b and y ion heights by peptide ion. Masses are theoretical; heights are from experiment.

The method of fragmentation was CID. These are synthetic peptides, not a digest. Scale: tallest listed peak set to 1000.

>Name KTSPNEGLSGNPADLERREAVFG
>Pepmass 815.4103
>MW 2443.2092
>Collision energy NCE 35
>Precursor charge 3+
#m/e, abundance, ion
230.150, 2, b2+
317.182, 14, b3+
322.176, 2, y3+
329.164, 2, b6++
393.213, 4, y4+
414.217, 5, b8++
414.235, 5, b4+
417.733, 135, y7++
482.254, 3, y8++
486.243, 1, b10++
522.256, 3, y5+
528.278, 6, b5+
538.796, 189, y9++
543.265, 3, b11++
591.791, 2, b12++
596.309, 18, y10++
627.310, 3, b13++
631.828, 3, y11++
657.320, 28, b6+
678.357, 22, y6+
680.354, 55, y12++
684.823, 43, b14++
714.342, 10, b7+
737.376, 26, y13++
741.365, 43, b15++
765.887, 69, y14++
805.886, 11, b16++
809.403, 18, y15++
827.426, 12, b8+
834.458, 60, y7+
865.945, 98, y16++
883.937, 4, b17++
894.455, 611, y17++
914.458, 9, b9+
958.977, 203, y18++
961.988, 19, b18++
963.501, 6, y8+
971.479, 6, b10+
1015.998, 174, y19++
1026.509, 18, b19++
1062.027, 4, b20++
1064.525, 1000, y20++
1076.585, 136, y9+
1085.522, 23, b11+
1108.041, 779, y21++
1111.562, 8, b21++
1158.564, 846, y22++
1182.575, 1, b12+
1185.096, 1, b22++
1191.612, 6, y10+
1253.612, 3, b13+
1262.649, 1, y11+
1359.702, 5, y12+
1368.639, 50, b14+
1473.745, 1, y13+
1481.723, 1, b15+
1530.766, 1, y14+
1610.766, 21, b16+
1617.798, 1, y15+
1766.867, 1, b17+

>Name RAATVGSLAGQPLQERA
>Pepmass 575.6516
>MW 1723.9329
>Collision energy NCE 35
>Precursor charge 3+
#m/e, abundance, ion
228.146, 2, b2+
246.156, 36, y2+
250.153, 1, b5++
252.132, 3, y4++
278.664, 1, b6++
299.183, 12, b3+
308.674, 3, y5++
322.180, 11, b7++
357.201, 306, y6++
375.199, 96, y3+
378.722, 153, b8++
400.230, 36, b4+
414.240, 557, b9++
421.230, 58, y7++
442.751, 155, b10++
449.741, 120, y8++
485.259, 81, y9++
499.299, 42, b5+
503.257, 96, y4+
506.780, 577, b11++
541.801, 22, y10++
555.307, 32, b12++
556.320, 18, b6+
585.317, 3, y11++
611.849, 48, b13++
613.828, 15, y12++
616.341, 35, y5+
643.352, 71, b7+
675.878, 82, b14++
713.394, 1000, y6+
740.399, 126, b15++
749.405, 1, y15++
756.436, 161, b8+
818.450, 5, b16++
827.473, 130, b9+
841.453, 86, y7+
884.495, 42, b10+
898.474, 232, y8+
969.511, 50, y9+
1012.553, 135, b11+
1082.595, 1, y10+
1169.627, 1, y11+
1222.690, 2, b13+

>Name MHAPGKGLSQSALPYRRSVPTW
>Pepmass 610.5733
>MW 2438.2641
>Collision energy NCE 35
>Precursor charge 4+
#m/e, abundance, ion
205.097, 10, y1+
208.109, 5, b6+++
219.102, 2, b4++
227.116, 1, b7+++
247.613, 2, b5++
264.811, 2, b8+++
269.107, 737, b2+
301.172, 1, y7+++
306.145, 8, y2+
311.660, 11, b6++
336.508, 5, b10+++
340.144, 398, b3+
340.171, 398, b7++
355.526, 14, y8+++
365.519, 31, b11+++
373.203, 1, y6++
387.877, 10, y9+++
389.198, 3, b12+++
396.713, 12, b8++
403.198, 43, y3+
425.572, 13, y10+++
426.892, 6, b13+++
437.197, 3, b4+
440.229, 11, b9++
449.251, 7, y11+++
451.254, 3, y7++
459.243, 9, b14+++
478.261, 9, y12+++
494.218, 25, b5+
502.266, 12, y4+
504.258, 6, b10++
513.598, 2, b15+++
532.785, 6, y8++
549.958, 6, y14+++
565.631, 6, b16+++
583.293, 4, b12++
587.653, 17, y15+++
589.298, 1, y5+
622.313, 26, b6+
637.854, 34, y10++
673.372, 80, y11++
679.699, 38, b19+++
688.361, 14, b14++
716.888, 226, y12++
745.732, 104, b21+++
770.082, 1000, y21+++
780.918, 286, y13++
792.419, 32, b8+
824.434, 402, y14++
847.943, 1, b16++
879.451, 11, b9+
880.976, 165, y15++
901.500, 19, y7+
909.487, 529, y16++
969.510, 1, b18++
973.534, 37, y17++
1002.045, 272, y18++
1007.509, 8, b10+
1019.044, 1, b19++
1050.571, 385, y19++
1086.090, 4, y20++
1161.616, 1, y9+
1165.578, 1, b12+
1278.662, 1, b13+

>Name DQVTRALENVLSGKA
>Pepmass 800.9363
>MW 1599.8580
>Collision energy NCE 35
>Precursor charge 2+
#m/e, abundance, ion
244.093, 37, b2+
275.171, 77, y3+
343.161, 30, b3+
362.203, 218, y4+
409.224, 11, y8++
444.209, 16, b4+
457.241, 43, b8++
475.287, 167, y5+
501.285, 7, y10++
514.262, 99, b9++
563.796, 177, b10++
574.356, 75, y6+
579.336, 11, y11++
600.310, 112, b5+
620.338, 32, b11++
629.859, 38, y12++
663.854, 54, b12++
671.347, 121, b6+
679.394, 65, y13++
688.399, 231, y7+
692.365, 57, b13++
743.423, 853, y14++
756.412, 303, b14++
784.431, 366, b7+
817.441, 88, y8+
913.474, 495, b8+
930.525, 72, y9+
1001.563, 83, y10+
1027.517, 301, b9+
1126.585, 679, b10+
1157.664, 30, y11+
1239.669, 1000, b11+
1258.711, 45, y12+
1326.701, 441, b12+
1357.780, 19, y13+
1383.723, 413, b13+
1511.818, 1, b14+

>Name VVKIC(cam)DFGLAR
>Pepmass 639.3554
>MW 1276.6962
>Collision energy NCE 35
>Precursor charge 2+
#m/e, abundance, ion
199.144, 12, b2+
246.156, 12, y2+
282.169, 1, y5++
327.239, 36, b3+
358.194, 3, b6++
359.240, 14, y3+
416.262, 40, y4+
419.697, 2, y7++
440.323, 178, b4+
460.239, 5, b8++
476.239, 7, y8++
516.781, 8, b9++
540.287, 1000, y9++
563.330, 293, y5+
589.821, 122, y10++
600.354, 31, b5+
678.357, 78, y6+
715.381, 181, b6+
838.388, 484, y7+
862.449, 16, b7+
919.471, 12, b8+
951.472, 416, y8+
1032.555, 20, b9+
1079.567, 99, y9+
1103.592, 18, b10+
1178.635, 1, y10+

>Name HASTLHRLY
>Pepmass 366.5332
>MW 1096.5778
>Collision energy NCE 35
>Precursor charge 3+
#m/e, abundance, ion
182.081, 247, y1+
199.095, 3, b4++
209.103, 194, b2+
226.137, 3, y3++
255.637, 5, b5++
294.666, 1000, y4++
295.165, 1000, y2+
296.135, 25, b3+
324.167, 87, b6++
351.208, 620, y5++
397.183, 319, b4+
402.217, 342, b7++
445.248, 192, y7++
451.266, 382, y3+
458.759, 644, b8++
480.767, 298, y8++
510.267, 223, b5+
588.325, 561, y4+
647.326, 4, b6+
701.409, 22, y5+
802.457, 4, y6+
803.427, 2, b7+
889.489, 1, y7+

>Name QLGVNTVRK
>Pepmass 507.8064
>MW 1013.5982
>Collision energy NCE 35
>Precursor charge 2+
#m/e, abundance, ion
147.113, 90, y1+
242.150, 199, b2+
252.169, 13, y4++
299.171, 122, b3+
303.214, 157, y2+
309.190, 56, y5++
358.724, 24, y6++
387.235, 553, y7++
398.240, 105, b4+
402.282, 116, y3+
434.754, 873, b8++
443.777, 409, y8++
503.330, 107, y4+
512.283, 3, b5+
613.330, 20, b6+
617.373, 615, y5+
712.399, 39, b7+
716.441, 207, y6+
773.463, 900, y7+
868.500, 483, b8+
886.547, 1000, y8+

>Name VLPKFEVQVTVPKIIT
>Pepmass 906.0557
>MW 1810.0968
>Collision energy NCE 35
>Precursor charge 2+
#m/e, abundance, ion
310.213, 2, b3+
346.234, 2, y3+
438.307, 22, b4+
474.329, 19, y4+
549.350, 1, y10++
571.334, 608, b10++
571.381, 608, y5+
585.376, 29, b5+
613.871, 1, y11++
620.869, 1, b11++
669.395, 3, b12++
670.450, 124, y6+
687.406, 3, y12++
714.419, 45, b6+
733.443, 17, b13++
751.453, 23, y13++
771.497, 114, y7+
789.984, 384, b14++
799.979, 1000, y14++
813.487, 58, b7+
846.527, 305, b15++
856.521, 36, y15++
870.566, 53, y8+
941.545, 42, b8+
998.624, 53, y9+
1040.614, 120, b9+
1097.693, 61, y10+
1141.662, 112, b10+
1226.735, 51, y11+
1240.730, 625, b11+
1337.783, 6, b12+
1373.804, 76, y12+
1465.878, 8, b13+
1501.899, 10, y13+
1578.962, 6, b14+
1598.952, 31, y14+
1692.046, 1, b15+
1712.036, 1, y15+

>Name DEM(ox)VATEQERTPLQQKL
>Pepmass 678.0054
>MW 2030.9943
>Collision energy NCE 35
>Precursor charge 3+
#m/e, abundance, ion
245.077, 32, b2+
260.197, 14, y2+
315.203, 2, y5++
363.729, 15, y6++
388.255, 9, y3+
392.112, 175, b3+
414.253, 5, y7++
491.181, 107, b4+
492.303, 44, y8++
516.314, 12, y4+
556.825, 28, y9++
562.218, 64, b5+
603.259, 23, b10++
620.854, 109, y10++
629.398, 24, y5+
653.783, 32, b11++
663.265, 36, b6+
685.375, 33, y11++
702.309, 1, b12++
726.451, 67, y6+
735.899, 401, y12++
758.851, 18, b13++
771.418, 1000, y13++
792.308, 9, b7+
820.952, 587, y14++
822.880, 35, b14++
827.499, 11, y7+
886.910, 51, b15++
894.470, 511, y15++
920.367, 6, b8+
950.957, 29, b16++
958.991, 1, y16++
983.600, 5, y8+
1049.409, 10, b9+
1112.642, 4, y9+
1205.510, 2, b10+
1240.701, 1, y10+
1306.558, 6, b11+

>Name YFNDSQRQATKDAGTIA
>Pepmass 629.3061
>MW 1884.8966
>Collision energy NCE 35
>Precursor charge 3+
#m/e, abundance, ion
203.139, 19, y2+
304.187, 3, y3+
311.139, 45, b2+
338.187, 3, y7++
361.208, 3, y4+
424.230, 20, y9++
425.182, 21, b3+
432.245, 8, y5+
456.204, 16, b7++
488.259, 14, y10++
520.233, 43, b8++
540.209, 933, b4+
547.272, 64, y6+
566.309, 28, y11++
606.276, 51, b10++
670.323, 10, b11++
673.855, 88, y13++
675.367, 10, y7+
727.837, 20, b12++
731.368, 53, y14++
755.299, 33, b6+
763.355, 32, b13++
776.415, 44, y8+
788.390, 315, y15++
791.866, 38, b14++
842.390, 1000, b15++
847.452, 18, y9+
861.924, 55, y16++
898.932, 361, b16++
911.401, 11, b7+
975.511, 12, y10+
1039.459, 9, b8+
1110.496, 8, b9+
1131.612, 2, y11+
1211.544, 7, b10+
1339.639, 1, b11+
1346.702, 1, y13+

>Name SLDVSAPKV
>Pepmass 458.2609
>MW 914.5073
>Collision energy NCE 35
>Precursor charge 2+
#m/e, abundance, ion
201.123, 283, b2+
246.181, 31, y2+
251.155, 1, y5++
316.150, 267, b3+
343.234, 247, y3+
358.203, 10, y7++
399.721, 47, b8++
414.271, 171, y4+
415.219, 290, b4+
501.303, 595, y5+
502.251, 225, b5+
573.288, 101, b6+
600.372, 197, y6+
670.341, 14, b7+
715.398, 1000, y7+
798.436, 49, b8+
828.483, 3, y8+

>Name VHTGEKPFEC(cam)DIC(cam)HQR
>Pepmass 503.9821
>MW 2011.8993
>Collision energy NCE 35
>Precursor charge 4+
#m/e, abundance, ion
152.092, 1, y2++
169.595, 1, b3++
175.119, 6, y1+
198.106, 1, b4++
200.761, 1, y4+++
218.119, 1, b6+++
220.622, 49, y3++
237.135, 153, b2+
238.455, 18, y5+++
250.470, 1, b7+++
262.627, 1, b5++
299.492, 3, b8+++
300.637, 23, y4++
303.178, 37, y2+
326.674, 3, b6++
330.141, 1, y7+++
338.182, 17, b3+
342.507, 1, b9+++
357.179, 220, y5++
373.155, 3, y8+++
375.201, 4, b7++
395.204, 2, b4+
414.693, 2, y6++
422.178, 1, y9+++
434.192, 1, b11+++
440.236, 96, y3+
448.735, 5, b8++
454.529, 255, y10+++
494.708, 29, y7++
497.227, 19, y11+++
513.256, 2, b9++
524.246, 15, b5+
525.231, 5, b13+++
540.242, 3, y12+++
559.229, 190, y8++
559.249, 190, y13+++
570.917, 8, b14+++
592.931, 1000, y14+++
593.271, 1000, b10++
600.267, 71, y4+
613.603, 7, b15+++
632.763, 86, y9++
638.618, 20, y15+++
650.785, 58, b11++
652.341, 20, b6+
681.290, 183, y10++
707.327, 21, b12++
713.351, 7, y5+
745.337, 19, y11++
749.394, 3, b7+
787.342, 6, b13++
809.859, 6, y12++
828.378, 3, y6+
838.369, 8, y13++
896.462, 1, b8+
988.409, 3, y7+
1025.505, 1, b9+
1117.451, 1, y8+
1264.520, 1, y9+

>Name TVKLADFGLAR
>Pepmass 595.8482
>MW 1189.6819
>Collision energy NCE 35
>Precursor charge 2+
#m/e, abundance, ion
175.119, 8, y1+
201.123, 17, b2+
246.156, 11, y2+
257.173, 1, b5++
282.169, 1, y5++
329.218, 37, b3+
359.240, 11, y3+
375.201, 2, y7++
388.221, 1, b7++
416.262, 49, y4+
442.302, 203, b4+
473.274, 1, b9++
495.790, 1000, y9++
508.792, 1, b10++
513.340, 57, b5+
545.324, 36, y10++
563.330, 382, y5+
628.366, 199, b6+
678.357, 141, y6+
749.394, 442, y7+
775.435, 17, b7+
832.456, 4, b8+
862.478, 385, y8+
945.540, 8, b9+
990.573, 104, y9+
1016.578, 10, b10+
1089.641, 1, y10+

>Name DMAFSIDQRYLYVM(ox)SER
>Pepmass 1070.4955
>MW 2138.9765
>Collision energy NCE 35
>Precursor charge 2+
#m/e, abundance, ion
304.162, 5, y2+
318.112, 5, b3+
391.194, 12, y3+
465.180, 2, b4+
538.229, 13, y4+
552.212, 23, b5+
614.277, 6, b10++
616.808, 3, y9++
637.297, 21, y5+
665.296, 8, b6+
680.838, 896, y10++
738.351, 15, y11++
780.323, 41, b7+
800.361, 40, y6+
838.409, 17, y13++
875.402, 21, b14++
908.382, 11, b8+
913.445, 35, y7+
918.918, 8, b15++
947.462, 23, y15++
983.440, 18, b16++
1012.982, 1000, y16++
1064.483, 12, b9+
1076.508, 22, y8+
1227.546, 21, b10+
1232.609, 9, y9+
1340.630, 53, b11+
1360.668, 34, y10+
1475.695, 34, y11+
1503.694, 40, b12+
1588.779, 2, y12+
1602.762, 48, b13+
1749.797, 5, b14+
1836.829, 3, b15+
1893.916, 2, y15+
1965.872, 48, b16+